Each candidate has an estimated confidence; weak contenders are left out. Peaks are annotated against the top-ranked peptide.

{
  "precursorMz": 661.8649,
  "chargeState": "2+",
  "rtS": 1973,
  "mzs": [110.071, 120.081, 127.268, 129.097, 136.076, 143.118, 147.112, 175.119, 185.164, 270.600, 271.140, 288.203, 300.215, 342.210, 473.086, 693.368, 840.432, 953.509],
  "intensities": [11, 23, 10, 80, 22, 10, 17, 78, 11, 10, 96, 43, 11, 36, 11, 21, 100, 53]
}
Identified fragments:
* 175.119 = y1 +R
* 693.368 = y5
* 840.432 = y6 +F
* 953.509 = y7 +I
* 271.140 = b3 +VGN
* 120.081 = immonium F
Assignment: VGNVIFENFKR
Posterior probability: 99%
PTMs: none | Precursor mass error: +0.7 ppm | Explained intensity: 58% | From protein: acetate--CoA ligase (ADP-forming) (PFDSM3638_09245, A0A5C0XXF6) | Taxon: Pyrococcus furiosus | Precursor neutral mass: 1321.715 Da | Stretches of unproven order: V1-N3, E7-K10

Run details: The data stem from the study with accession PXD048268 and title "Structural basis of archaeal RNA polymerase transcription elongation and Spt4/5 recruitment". The analysed material came from Pyrococcus furiosus. Sample conditions: material: His-tag affinity eluate from cell lysate; genotype: His-tagged rpoD (RNA polymerase subunit D); treatment: pulldown bait: His-tagged RNA polymerase; time: 12 hours growth; medium: half-strength SME with yeast extract, peptone, pyruvate; setting: 95 °C, anaerobic. The proteins underwent trypsin digestion. MS instrument: Q Exactive HF.